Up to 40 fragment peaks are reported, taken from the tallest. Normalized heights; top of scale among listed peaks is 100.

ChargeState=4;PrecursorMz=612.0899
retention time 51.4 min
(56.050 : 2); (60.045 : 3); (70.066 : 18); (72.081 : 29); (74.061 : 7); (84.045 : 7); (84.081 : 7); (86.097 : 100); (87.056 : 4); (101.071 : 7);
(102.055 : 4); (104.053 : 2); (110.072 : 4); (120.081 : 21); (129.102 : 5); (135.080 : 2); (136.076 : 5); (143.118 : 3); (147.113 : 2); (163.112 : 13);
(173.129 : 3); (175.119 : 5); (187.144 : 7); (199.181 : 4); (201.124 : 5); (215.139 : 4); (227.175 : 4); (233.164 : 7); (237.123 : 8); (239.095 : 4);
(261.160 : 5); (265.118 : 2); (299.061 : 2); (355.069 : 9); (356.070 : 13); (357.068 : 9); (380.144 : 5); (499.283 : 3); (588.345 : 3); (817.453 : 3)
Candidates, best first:
#1 LFVTGLFSLNQDIPAFKEHLR, 60%
Peak assignments: 60.045 = Imm-S, 70.066 = Imm-P, 72.081 = Imm-V, 74.061 = Imm-T, 84.045 = Imm-E-H2O, 84.081 = Imm-K-NH3, 86.097 = Imm-L/I, 87.056 = Imm-N, 101.071 = Imm-Q, 102.055 = Imm-E, 110.072 = Imm-H, 120.081 = Imm-F, 173.129 = internal VT-CO, 175.119 = y1, 201.124 = internal VT, 233.164 = a2, 261.160 = b2, 499.283 = y8^2+

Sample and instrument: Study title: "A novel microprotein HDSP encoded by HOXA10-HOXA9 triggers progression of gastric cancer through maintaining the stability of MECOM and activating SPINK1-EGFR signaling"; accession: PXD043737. Material from Homo sapiens was analysed. The proteins were cleaved with trypsin. How were the spectra acquired? On Q Exactive HF, using HCD.